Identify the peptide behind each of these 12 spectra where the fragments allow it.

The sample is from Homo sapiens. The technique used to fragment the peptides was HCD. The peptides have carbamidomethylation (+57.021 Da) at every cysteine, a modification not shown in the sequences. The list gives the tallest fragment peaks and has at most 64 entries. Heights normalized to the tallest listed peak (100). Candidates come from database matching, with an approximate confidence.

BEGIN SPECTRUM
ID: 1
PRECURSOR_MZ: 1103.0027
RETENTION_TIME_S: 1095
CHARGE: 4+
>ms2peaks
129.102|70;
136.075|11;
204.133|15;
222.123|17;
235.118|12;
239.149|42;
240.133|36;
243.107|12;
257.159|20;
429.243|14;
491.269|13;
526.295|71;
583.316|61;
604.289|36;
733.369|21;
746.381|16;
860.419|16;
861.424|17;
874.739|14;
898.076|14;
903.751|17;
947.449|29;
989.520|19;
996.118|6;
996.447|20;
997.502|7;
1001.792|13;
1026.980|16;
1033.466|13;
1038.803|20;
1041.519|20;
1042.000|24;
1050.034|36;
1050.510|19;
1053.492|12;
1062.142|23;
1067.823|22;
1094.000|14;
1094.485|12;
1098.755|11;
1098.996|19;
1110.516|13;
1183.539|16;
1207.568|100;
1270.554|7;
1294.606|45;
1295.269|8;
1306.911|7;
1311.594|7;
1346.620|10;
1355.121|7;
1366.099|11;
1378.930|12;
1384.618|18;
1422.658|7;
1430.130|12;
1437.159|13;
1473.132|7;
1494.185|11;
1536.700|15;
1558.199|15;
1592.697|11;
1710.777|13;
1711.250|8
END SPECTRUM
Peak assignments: 129.102 [y1-H2O] | 136.075 [imm. Y] | 204.133 [y2] | 235.118 [int(PH)] | 239.149 [b2-H2O] | 240.133 [b2-NH3] | 243.107 [int(NQ)] | 257.159 [b2] | 429.243 [y4] | 491.269 [b4] | 526.295 [y5] | 583.316 [y6] | 604.289 [y11 2+] | 733.369 [b7] | 746.381 [y7] | 860.419 [y8] | 861.424 [b8] | 947.449 [y9] | 989.520 [b9] | 996.447 [b27 3+] | 1026.980 [b19 2+] | 1098.755 [precursor-NH3 4+] | 1110.516 [y10] | 1183.539 [b22 2+] | 1207.568 [y11] | 1294.606 [y12] | 1306.911 [y36 3+] | 1346.620 [b25-H2O 2+] | 1422.658 [y13] | 1437.159 [b26 2+] | 1494.185 [b27 2+] | 1536.700 [y14] | 1558.199 [b28 2+] | 1592.697 [b29-H2O 2+]
Proposed peptide: KQPHGGQQKPSYGSGYQSHQGQQQ[+0.9840]SYNQSPYSNYGPPQGK, 25% or KQPHGGQQKPSYGSGYQSHQGQQ[+0.9840]QSYNQSPYSNYGPPQGK, 25% or KQPHGGQQKPSYGSGYQSHQGQQQSYN[+0.9840]QSPYSNYGPPQGK, 20% or KQPHGGQQKPSYGSGYQSHQGQQQSYNQSPYSNYGPPQGK isolated at M+1, 10%

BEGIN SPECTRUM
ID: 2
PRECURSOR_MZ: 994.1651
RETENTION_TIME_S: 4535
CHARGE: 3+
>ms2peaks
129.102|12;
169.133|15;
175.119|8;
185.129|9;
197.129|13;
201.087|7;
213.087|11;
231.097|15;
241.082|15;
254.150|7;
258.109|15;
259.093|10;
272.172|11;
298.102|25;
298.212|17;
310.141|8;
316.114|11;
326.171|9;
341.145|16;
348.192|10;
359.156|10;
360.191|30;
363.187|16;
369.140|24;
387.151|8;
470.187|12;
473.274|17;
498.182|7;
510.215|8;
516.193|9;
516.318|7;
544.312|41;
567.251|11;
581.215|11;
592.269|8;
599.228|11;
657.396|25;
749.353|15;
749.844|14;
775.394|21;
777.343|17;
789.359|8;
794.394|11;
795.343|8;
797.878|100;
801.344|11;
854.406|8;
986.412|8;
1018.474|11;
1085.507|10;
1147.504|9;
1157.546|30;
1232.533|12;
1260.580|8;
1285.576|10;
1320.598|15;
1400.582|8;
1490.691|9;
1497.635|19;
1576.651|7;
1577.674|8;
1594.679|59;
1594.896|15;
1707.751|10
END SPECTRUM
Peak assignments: 129.102 [y1-H2O] | 231.097 [a2] | 241.082 [b2-H2O] | 258.109 [int(EGA)] | 259.093 [b2] | 298.102 [b3-H2O] | 298.212 [int(LAL)] | 310.141 [int(PPD)] | 316.114 [b3] | 348.192 [int(YLA)] | 359.156 [a4] | 360.191 [y6-H2O 2+] | 363.187 [y3] | 369.140 [b4-H2O] | 387.151 [b4] | 470.187 [int(PDAEG)] | 473.274 [int(PVYL)] | 498.182 [b5-H2O] | 516.193 [b5] | 544.312 [int(PVYLA)] | 599.228 [b6-H2O] | 657.396 [int(PVYLAL)] | 749.353 [y14 2+] | 789.359 [y15-NH3 2+] | 795.343 [b8-H2O] | 797.878 [y15 2+]
Proposed peptide: EEGAETPVYLALLPPDAEGPHGQFVSEK, 90%
Mods: none
Calculated mass: 2979.4502 Da
Explained intensity: 50%
Species: Homo sapiens

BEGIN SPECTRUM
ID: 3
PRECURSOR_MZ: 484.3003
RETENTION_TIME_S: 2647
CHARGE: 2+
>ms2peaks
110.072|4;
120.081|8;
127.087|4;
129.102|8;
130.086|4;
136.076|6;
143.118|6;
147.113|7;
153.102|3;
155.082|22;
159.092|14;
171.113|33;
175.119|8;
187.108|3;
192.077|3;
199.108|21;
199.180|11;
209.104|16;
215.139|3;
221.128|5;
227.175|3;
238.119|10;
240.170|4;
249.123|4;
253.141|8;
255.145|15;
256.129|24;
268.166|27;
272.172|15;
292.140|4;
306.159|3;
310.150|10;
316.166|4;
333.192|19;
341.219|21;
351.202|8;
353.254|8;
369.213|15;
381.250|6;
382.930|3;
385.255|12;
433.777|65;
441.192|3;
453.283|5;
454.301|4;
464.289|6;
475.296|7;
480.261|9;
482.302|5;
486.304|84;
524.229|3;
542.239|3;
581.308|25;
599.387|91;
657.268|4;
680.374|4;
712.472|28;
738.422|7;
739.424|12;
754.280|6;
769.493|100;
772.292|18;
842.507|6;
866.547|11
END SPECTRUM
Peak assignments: 127.087 [int(PG-CO)] | 155.082 [int(PG)] | 171.113 [a2] | 175.119 [y1] | 199.108 [b2] | 199.180 [int(LI-CO)] | 215.139 [int(IT)] | 227.175 [int(LI)] | 238.119 [b3-H2O] | 255.145 [y2-NH3] | 256.129 [b3] | 268.166 [int(PGL)] | 272.172 [y2] | 341.219 [a4] | 351.202 [b4-H2O] | 369.213 [b4] | 381.250 [int(PGLI)] | 385.255 [y3] | 433.777 [y8 2+] | 454.301 [a5] | 464.289 [b5-H2O] | 475.296 [precursor-H2O 2+] | 482.302 [b5] | 486.304 [y4] | 599.387 [y5] | 712.472 [y6] | 769.493 [y7] | 866.547 [y8]
Proposed peptide: TPGLITLPR, 99%
Mods: none
Calculated mass: 966.5862 Da
Explained intensity: 72%
Species: Homo sapiens

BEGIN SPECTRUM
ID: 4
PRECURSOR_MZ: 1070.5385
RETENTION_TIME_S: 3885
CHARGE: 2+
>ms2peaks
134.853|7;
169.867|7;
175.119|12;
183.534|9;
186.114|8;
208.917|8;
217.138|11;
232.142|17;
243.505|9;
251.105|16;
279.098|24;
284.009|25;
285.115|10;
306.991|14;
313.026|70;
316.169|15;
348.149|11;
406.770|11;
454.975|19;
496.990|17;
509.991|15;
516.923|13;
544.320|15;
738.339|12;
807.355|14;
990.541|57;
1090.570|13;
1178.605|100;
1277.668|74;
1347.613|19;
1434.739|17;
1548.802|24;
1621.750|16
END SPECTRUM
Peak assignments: 175.119 [y1] | 217.138 [a2] | 232.142 [y2] | 316.169 [b3] | 544.320 [y5] | 990.541 [y9] | 1178.605 [y11] | 1277.668 [y12] | 1548.802 [y15]
Proposed peptide: MLAEFDGVVGMGFIEQAIGR, 90%
Mods: none
Calculated mass: 2139.0493 Da
Explained intensity: 46%
Species: Homo sapiens

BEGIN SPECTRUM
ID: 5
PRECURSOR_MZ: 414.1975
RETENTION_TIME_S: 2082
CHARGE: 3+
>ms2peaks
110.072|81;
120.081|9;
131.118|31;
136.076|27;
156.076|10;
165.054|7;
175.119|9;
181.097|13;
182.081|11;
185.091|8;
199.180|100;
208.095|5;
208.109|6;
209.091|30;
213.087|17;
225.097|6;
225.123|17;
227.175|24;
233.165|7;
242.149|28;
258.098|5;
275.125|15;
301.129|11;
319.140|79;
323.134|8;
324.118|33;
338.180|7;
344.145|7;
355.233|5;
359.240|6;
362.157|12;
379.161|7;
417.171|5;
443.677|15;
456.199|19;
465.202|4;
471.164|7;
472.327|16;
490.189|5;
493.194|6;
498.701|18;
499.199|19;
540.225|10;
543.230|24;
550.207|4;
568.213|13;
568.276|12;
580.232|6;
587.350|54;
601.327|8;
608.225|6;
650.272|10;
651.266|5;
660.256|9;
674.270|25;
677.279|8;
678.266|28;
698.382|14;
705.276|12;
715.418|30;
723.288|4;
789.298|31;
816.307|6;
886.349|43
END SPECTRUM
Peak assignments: 110.072 [imm. H] | 136.076 [imm. Y] | 182.081 [y1] | 185.091 [int(PD-CO)] | 199.180 [a2] | 213.087 [int(PD)] | 225.097 [int(SH)] | 227.175 [b2] | 242.149 [int(LQ)] | 275.125 [int(HH)] | 301.129 [y2-H2O] | 319.140 [y2] | 344.145 [int(SHH-H2O)] | 355.233 [b3] | 362.157 [int(SHH)] | 443.677 [y7 2+] | 456.199 [y3] | 471.164 [int(DMSH)] | 493.194 [int(MSHH)] | 498.701 [y8-H2O 2+] | 499.199 [y8-NH3 2+] | 543.230 [y4] | 674.270 [y5] | 705.276 [int(PDMSHH)] | 789.298 [y6] | 886.349 [y7]
Proposed peptide: LLQPDMSHHY, 99%
Mods: none
Calculated mass: 1239.5706 Da
Explained intensity: 58%
Species: Homo sapiens

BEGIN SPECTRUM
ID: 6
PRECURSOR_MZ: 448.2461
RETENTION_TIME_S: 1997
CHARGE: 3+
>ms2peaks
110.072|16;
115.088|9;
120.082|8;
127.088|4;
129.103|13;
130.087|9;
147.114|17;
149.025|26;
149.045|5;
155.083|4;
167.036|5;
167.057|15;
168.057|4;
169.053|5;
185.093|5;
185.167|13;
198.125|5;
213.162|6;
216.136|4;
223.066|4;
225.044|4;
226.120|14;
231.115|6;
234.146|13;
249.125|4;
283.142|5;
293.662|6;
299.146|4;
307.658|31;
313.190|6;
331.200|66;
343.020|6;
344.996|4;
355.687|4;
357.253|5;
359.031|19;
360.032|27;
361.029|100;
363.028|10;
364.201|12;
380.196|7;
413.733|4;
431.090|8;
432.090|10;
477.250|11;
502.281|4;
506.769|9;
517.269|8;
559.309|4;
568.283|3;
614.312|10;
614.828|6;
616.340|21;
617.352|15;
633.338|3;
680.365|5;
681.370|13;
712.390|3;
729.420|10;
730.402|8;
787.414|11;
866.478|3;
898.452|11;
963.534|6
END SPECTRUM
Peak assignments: 110.072 [imm. H] | 127.088 [int(GP-CO)] | 129.103 [y1-H2O] | 130.087 [y1-NH3] | 147.114 [y1] | 155.083 [int(GP)] | 185.093 [int(PS)] | 185.167 [int(LV-CO)] | 198.125 [a2] | 213.162 [int(LV)] | 216.136 [y2-H2O] | 226.120 [b2] | 234.146 [y2] | 283.142 [b3] | 299.146 [b6-NH3 2+] | 307.658 [b6 2+] | 313.190 [y3-H2O] | 331.200 [y3] | 355.687 [b7-NH3 2+] | 364.201 [b7 2+] | 380.196 [b4] | 413.733 [b8 2+] | 477.250 [b5] | 506.769 [b10 2+] | 517.269 [y5] | 559.309 [y11 2+] | 614.312 [b6] | 614.828 [y12-NH3 2+] | 616.340 [y6] | 633.338 [int(PHLVAD)] | 712.390 [y7-NH3] | 729.420 [y7] | 866.478 [y8] | 963.534 [y9]
Proposed peptide: PQGPPHLVADPSK, 99%
Mods: none
Calculated mass: 1341.7041 Da
Explained intensity: 50%
Species: Homo sapiens

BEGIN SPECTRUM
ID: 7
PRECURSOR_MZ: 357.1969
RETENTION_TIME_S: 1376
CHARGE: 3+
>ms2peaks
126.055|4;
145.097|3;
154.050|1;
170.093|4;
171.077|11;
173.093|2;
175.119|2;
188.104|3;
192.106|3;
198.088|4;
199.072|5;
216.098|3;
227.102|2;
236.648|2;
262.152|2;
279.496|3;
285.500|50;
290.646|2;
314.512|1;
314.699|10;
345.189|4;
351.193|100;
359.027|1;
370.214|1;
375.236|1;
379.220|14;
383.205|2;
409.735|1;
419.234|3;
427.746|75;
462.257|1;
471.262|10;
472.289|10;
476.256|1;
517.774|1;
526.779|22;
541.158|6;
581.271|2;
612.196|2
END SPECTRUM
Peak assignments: 175.119 [y1] | 188.104 [a2] | 198.088 [b2-H2O] | 199.072 [b2-NH3] | 216.098 [b2] | 227.102 [int(PE)] | 236.648 [y4 2+] | 262.152 [y2] | 285.500 [y7 3+] | 290.646 [b5-H2O 2+] | 314.512 [y8 3+] | 314.699 [y5 2+] | 351.193 [precursor-H2O 3+] | 370.214 [y6-H2O 2+] | 375.236 [y3] | 379.220 [y6 2+] | 383.205 [int(PER)] | 419.234 [y7-NH3 2+] | 427.746 [y7 2+] | 462.257 [y8-H2O 2+] | 471.262 [y8 2+] | 472.289 [y4] | 581.271 [b5-NH3]
Proposed peptide: QSPERPLSR, 99%
Mods: none
Calculated mass: 1068.5676 Da
Explained intensity: 81%
Species: Homo sapiens

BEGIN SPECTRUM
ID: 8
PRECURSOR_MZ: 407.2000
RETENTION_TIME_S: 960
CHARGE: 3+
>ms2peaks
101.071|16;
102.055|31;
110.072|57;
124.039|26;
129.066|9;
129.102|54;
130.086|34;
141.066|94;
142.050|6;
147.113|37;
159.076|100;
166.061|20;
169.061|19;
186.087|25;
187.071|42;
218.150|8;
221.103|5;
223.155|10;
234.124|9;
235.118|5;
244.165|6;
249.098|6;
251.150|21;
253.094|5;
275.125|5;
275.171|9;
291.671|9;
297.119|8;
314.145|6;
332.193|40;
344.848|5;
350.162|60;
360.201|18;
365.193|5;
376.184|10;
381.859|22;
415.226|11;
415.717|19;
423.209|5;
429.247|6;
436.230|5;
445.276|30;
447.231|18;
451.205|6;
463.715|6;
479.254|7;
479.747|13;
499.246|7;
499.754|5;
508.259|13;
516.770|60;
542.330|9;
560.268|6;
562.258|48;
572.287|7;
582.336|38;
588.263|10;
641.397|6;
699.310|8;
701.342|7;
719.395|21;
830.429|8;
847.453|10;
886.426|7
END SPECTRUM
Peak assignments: 101.071 [imm. Q] | 102.055 [imm. E] | 110.072 [imm. H] | 129.066 [int(GA)] | 129.102 [y1-H2O] | 130.086 [y1-NH3] | 147.113 [y1] | 159.076 [a2] | 169.061 [b2-H2O] | 186.087 [int(GQ)] | 187.071 [b2] | 218.150 [y2] | 223.155 [int(HL-CO)] | 251.150 [int(HL)] | 275.125 [int(HH)] | 275.171 [y3] | 291.671 [y6 2+] | 314.145 [int(GQQ)] | 332.193 [y4] | 344.848 [y10 3+] | 360.201 [y7 2+] | 365.193 [int(HLGG)] | 415.717 [y8-NH3 2+] | 445.276 [y5] | 451.205 [int(GQQH)] | 463.715 [b9-H2O 2+] | 479.747 [y9-NH3 2+] | 508.259 [y10-NH3 2+] | 516.770 [y10 2+] | 572.287 [y11-H2O 2+] | 582.336 [y6] | 719.395 [y7] | 830.429 [y8-NH3] | 847.453 [y8]
Proposed peptide: GEGQQHHLGGAK isolated at M+1, 80% or GEGQ[+0.9840]QHHLGGAK, 5%
A deamidated peptide is hard to tell from a heavier isotope of the unmodified one.
Species: Homo sapiens

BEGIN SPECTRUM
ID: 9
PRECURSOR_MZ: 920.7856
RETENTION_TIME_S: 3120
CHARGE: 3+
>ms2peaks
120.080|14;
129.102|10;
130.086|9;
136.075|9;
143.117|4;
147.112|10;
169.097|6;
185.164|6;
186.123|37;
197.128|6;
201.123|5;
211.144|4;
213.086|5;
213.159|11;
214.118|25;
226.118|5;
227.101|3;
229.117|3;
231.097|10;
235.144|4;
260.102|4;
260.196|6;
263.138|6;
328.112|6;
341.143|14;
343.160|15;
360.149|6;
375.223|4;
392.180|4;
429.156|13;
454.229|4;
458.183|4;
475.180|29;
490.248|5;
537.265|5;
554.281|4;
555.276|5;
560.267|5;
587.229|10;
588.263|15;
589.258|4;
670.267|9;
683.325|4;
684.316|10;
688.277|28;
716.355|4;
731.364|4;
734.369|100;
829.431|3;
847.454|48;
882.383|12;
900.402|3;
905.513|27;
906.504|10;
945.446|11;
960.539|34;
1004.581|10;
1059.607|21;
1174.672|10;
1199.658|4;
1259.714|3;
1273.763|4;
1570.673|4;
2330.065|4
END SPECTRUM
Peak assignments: 120.080 [imm. F] | 129.102 [y1-H2O] | 130.086 [y1-NH3] | 147.112 [y1] | 185.164 [int(LV-CO)] | 186.123 [a2] | 201.123 [int(SL)] | 211.144 [int(LP)] | 213.086 [int(ET-H2O)] | 213.159 [int(LV)] | 214.118 [b2] | 226.118 [int(PQ)] | 229.117 [int(VE)] | 231.097 [int(ET)] | 260.196 [y2] | 341.143 [int(PQD)] | 343.160 [b3] | 375.223 [y3] | 454.229 [int(PQDL)] | 458.183 [b4] | 475.180 [int(PFDD)] | 490.248 [y4] | 555.276 [int(PQDLT)] | 587.229 [b5] | 588.263 [int(PFDDL)] | 670.267 [b6-H2O] | 684.316 [int(PQDLTE)] | 688.277 [b6] | 716.355 [y6-H2O] | 734.369 [y6] | 847.454 [y7] | 960.539 [y8] | 1059.607 [y9] | 1259.714 [y11]
Proposed peptide: NVEDETPQDLTEESLVLLPFDDLK isolated at M+1, 55% or NVEDETPQ[+0.9840]DLTEESLVLLPFDDLK, 35%
A deamidated peptide is hard to tell from a heavier isotope of the unmodified one.
Species: Homo sapiens

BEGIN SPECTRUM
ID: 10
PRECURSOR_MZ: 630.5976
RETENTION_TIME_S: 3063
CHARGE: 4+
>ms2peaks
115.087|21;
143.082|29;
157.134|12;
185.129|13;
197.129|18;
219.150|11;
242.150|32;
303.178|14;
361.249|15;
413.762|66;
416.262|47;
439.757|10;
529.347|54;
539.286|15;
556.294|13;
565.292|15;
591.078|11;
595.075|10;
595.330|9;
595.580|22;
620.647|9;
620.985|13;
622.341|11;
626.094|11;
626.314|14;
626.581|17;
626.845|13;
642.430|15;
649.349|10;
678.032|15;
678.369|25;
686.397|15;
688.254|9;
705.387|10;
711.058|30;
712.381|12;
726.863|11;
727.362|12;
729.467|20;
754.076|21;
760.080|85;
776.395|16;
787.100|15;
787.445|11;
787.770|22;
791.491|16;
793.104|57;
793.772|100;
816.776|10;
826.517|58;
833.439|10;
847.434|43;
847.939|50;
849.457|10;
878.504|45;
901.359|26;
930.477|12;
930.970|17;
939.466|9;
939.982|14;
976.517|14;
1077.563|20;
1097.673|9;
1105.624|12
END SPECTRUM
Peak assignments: 115.087 [a2] | 143.082 [b2] | 242.150 [b3] | 303.178 [y2] | 413.762 [y7 2+] | 416.262 [y3] | 529.347 [y4] | 565.292 [b16 3+] | 595.075 [y21 4+] | 595.330 [y21 4+ isotope] | 595.580 [y21 4+ 2nd isotope] | 626.094 [precursor-H2O 4+] | 642.430 [y5] | 678.032 [y18 3+] | 678.369 [y18 3+ isotope] | 686.397 [y12 2+] | 711.058 [y19 3+] | 712.381 [b7] | 729.467 [y6] | 760.080 [y20 3+] | 793.104 [y21 3+] | 816.776 [y22 3+] | 826.517 [y7] | 847.434 [b16 2+] | 847.939 [b16 2+ isotope] | 930.477 [b18-H2O 2+] | 1097.673 [y10]
Proposed peptide: AAVFVSHLHADHHTGLPSILLQR, 99%
Mods: none
Calculated mass: 2518.3557 Da
Explained intensity: 56%
Species: Homo sapiens

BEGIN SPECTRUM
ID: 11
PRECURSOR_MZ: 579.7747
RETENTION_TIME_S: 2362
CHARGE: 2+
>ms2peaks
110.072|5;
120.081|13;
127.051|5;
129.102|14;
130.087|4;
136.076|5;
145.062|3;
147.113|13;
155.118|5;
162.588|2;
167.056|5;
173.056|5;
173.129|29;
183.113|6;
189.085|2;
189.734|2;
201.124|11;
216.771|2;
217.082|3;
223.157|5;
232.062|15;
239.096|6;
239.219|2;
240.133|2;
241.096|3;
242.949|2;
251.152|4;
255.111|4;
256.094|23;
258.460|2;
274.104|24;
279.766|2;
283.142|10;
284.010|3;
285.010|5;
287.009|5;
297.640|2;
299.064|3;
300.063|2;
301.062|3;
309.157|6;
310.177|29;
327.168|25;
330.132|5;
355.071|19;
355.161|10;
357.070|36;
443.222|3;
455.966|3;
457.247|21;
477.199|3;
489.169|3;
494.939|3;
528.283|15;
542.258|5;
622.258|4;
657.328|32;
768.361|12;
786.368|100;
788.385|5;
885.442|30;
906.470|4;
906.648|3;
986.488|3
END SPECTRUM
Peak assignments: 120.081 [imm. F] | 129.102 [y1-H2O] | 130.087 [y1-NH3] | 136.076 [imm. Y] | 145.062 [a2] | 147.113 [y1] | 173.056 [b2] | 173.129 [int(TV-CO)] | 183.113 [int(TV-H2O)] | 201.124 [int(TV)] | 217.082 [int(DT)] | 256.094 [b3-H2O] | 274.104 [b3] | 310.177 [y2] | 330.132 [int(EEA)] | 355.161 [b4-H2O] | 443.222 [y7 2+] | 457.247 [y3] | 477.199 [int(EEAF)] | 528.283 [y4] | 542.258 [y9-H2O 2+] | 657.328 [y5] | 768.361 [y6-H2O] | 786.368 [y6] | 885.442 [y7] | 986.488 [y8]
Proposed peptide: GDTVEEAFYK, 99%
Mods: none
Calculated mass: 1157.5241 Da
Explained intensity: 66%
Species: Homo sapiens

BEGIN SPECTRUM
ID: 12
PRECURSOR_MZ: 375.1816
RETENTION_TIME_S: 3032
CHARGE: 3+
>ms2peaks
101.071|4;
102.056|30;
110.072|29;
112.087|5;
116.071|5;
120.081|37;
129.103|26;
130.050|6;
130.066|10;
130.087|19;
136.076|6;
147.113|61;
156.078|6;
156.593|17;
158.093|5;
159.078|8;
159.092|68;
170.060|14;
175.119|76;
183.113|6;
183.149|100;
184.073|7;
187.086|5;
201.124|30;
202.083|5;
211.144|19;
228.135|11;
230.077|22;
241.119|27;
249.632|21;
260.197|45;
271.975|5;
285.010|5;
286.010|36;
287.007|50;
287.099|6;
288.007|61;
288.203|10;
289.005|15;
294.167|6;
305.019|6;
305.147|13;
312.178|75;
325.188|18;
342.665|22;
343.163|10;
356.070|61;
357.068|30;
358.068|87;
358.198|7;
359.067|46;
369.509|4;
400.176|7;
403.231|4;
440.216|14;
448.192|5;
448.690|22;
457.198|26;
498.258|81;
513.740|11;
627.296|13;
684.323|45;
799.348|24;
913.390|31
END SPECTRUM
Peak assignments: 102.056 [imm. E] | 110.072 [imm. H] | 112.087 [imm. R-NH3] | 156.593 [y2 2+] | 158.093 [y1-NH3] | 159.092 [imm. W] | 175.119 [y1] | 183.149 [a2] | 202.083 [int(ND-CO)] | 211.144 [b2] | 228.135 [int(IN)] | 230.077 [int(ND)] | 241.119 [y3-NH3 2+] | 249.632 [y3 2+] | 287.099 [int(NDG)] | 294.167 [y2-H2O] | 305.147 [y4-H2O 2+] | 312.178 [y2] | 325.188 [b3] | 342.665 [y5 2+] | 343.163 [int(IND)] | 369.509 [precursor-NH3 3+] | 400.176 [y6 2+] | 440.216 [b4] | 448.192 [y7-H2O 2+] | 448.690 [y7-NH3 2+] | 457.198 [y7 2+] | 498.258 [y3] | 513.740 [y8 2+] | 627.296 [y4] | 684.323 [y5] | 799.348 [y6] | 913.390 [y7]
Proposed peptide: PINDGEWHR, 99%
Mods: none
Calculated mass: 1122.5207 Da
Explained intensity: 55%
Species: Homo sapiens